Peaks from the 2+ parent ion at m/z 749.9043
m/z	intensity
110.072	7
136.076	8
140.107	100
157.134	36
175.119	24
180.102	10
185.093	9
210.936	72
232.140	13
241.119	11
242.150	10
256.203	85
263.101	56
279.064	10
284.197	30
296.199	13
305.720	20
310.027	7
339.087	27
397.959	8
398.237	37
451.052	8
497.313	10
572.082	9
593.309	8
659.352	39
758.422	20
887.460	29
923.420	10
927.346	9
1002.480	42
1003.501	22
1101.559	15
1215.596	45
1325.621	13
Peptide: K(prop)VNVDEVGGEALGR (85%)
Calculated mass: 1497.7787 Da
Mass error: +10.2 ppm
Bond coverage: 8 of 13
From protein: Hemoglobin subunit beta (HBB, P68871)
Position in protein: 18-31
Taxon: Homo sapiens
Observed mass: 1497.794 Da
Explained peaks: 256.203 is a2; 1215.596 is y12; 1002.480 is y10; 659.352 is y7; 398.237 is b3; 157.134 is a1; 284.197 is b2; 887.460 is y9; 175.119 is y1; 758.422 is y8; 1101.559 is y11; 232.140 is y2; 497.313 is b4; 242.150 is ALG internal

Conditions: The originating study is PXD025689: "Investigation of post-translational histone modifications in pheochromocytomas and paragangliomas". Species: Homo sapiens. Experimental condition: extract: histone enrichment, propionylation and phenyl isocyanate derivatisation. Protein cleavage by trypsin. Data were collected on Q Exactive HF.